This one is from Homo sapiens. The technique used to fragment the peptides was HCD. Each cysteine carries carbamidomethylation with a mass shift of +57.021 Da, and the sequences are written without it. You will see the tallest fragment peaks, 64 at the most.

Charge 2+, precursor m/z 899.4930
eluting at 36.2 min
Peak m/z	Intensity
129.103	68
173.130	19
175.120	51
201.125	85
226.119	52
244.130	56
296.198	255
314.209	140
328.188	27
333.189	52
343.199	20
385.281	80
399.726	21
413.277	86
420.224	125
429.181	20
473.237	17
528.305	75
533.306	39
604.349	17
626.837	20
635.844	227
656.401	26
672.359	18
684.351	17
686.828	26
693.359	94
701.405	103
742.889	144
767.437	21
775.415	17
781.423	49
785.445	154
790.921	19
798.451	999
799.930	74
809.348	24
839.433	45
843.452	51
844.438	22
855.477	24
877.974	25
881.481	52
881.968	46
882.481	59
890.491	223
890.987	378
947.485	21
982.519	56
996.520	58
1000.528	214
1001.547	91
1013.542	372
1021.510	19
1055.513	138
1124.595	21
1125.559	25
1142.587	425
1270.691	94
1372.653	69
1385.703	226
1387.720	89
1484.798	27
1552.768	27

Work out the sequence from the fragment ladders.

Given a precursor m/z of 899.4930 and a charge of 2+, the neutral mass equals 1796.971 Da.

Starting from water plus a proton (19.018), the y series reads from the C-terminus:
y1 175.120: +156.102 = R
y3 333.189: +158.069 = tentatively A + S, or G + T, order unknown
y4 420.224: +87.035 = S
y5 533.306: +113.082 = L/I
y6 604.349: +71.043 = A
y7 701.405: +97.056 = P
y8 798.451: +97.046 = P
y10 1013.542: +215.091 = tentatively N + T, or Q + S, order unknown
y11 1142.587: +129.045 = E
y12 1270.691: +128.104 = K
y13 1385.703: +115.012 = D
Gap between the last y ion and the whole peptide (MH+): 412.28 = a gap, not read here

Stepping through the b ions from the N-terminus, beginning from a proton (1.007):
b2 201.125: +200.118 = tentatively L/I + S, or T + V, order unknown
b3 314.209: +113.084 = L/I
b4 413.277: +99.068 = V
b5 528.305: +115.028 = D
b6 656.401: +128.096 = K
b7 785.445: +129.044 = E
b9 1000.528: +215.083 = tentatively N + T, or Q + S, order unknown

From these steps alone: [200.118 Da]LVDKE[215.083 Da]PPALS[158.069 Da]R. Each L may be isoleucine.

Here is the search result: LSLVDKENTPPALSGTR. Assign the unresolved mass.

200.118 Da is LS, whose residues add up to 200.116.
215.083 Da is NT, whose residues add up to 215.091.
158.069 Da is GT, whose residues add up to 158.069.
Whole peptide: calculated 1796.963 Da, measured 1796.971.

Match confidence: 99%
Marked peaks: a2 = 173.130 | y1 = 175.120 | b2 = 201.125 | internal DK = 244.130 | b3-18 = 296.198 | b3 = 314.209 | internal LVD = 328.188 | y3 = 333.189 | internal VDK = 343.199 | a4 = 385.281 | y8(2+) = 399.726 | b4 = 413.277 | y4 = 420.224 | internal KENT = 473.237 | b5 = 528.305 | y5 = 533.306 | y6 = 604.349 | y12-18(2+) = 626.837 | y12(2+) = 635.844 | b6 = 656.401 | y13-18(2+) = 684.351 | y13(2+) = 693.359 | y7 = 701.405 | y14(2+) = 742.889 | b7-18 = 767.437 | y8-17 = 781.423 | b7 = 785.445 | y15-17(2+) = 790.921 | y8 = 798.451 | b8-18 = 881.481 | y9-17 = 882.481 | p-18(2+) = 890.491 | p-17(2+) = 890.987 | b9-18 = 982.519 | y10-17 = 996.520 | b9 = 1000.528 | y10 = 1013.542 | y11-17 = 1125.559 | y11 = 1142.587 | y12 = 1270.691 | y13 = 1385.703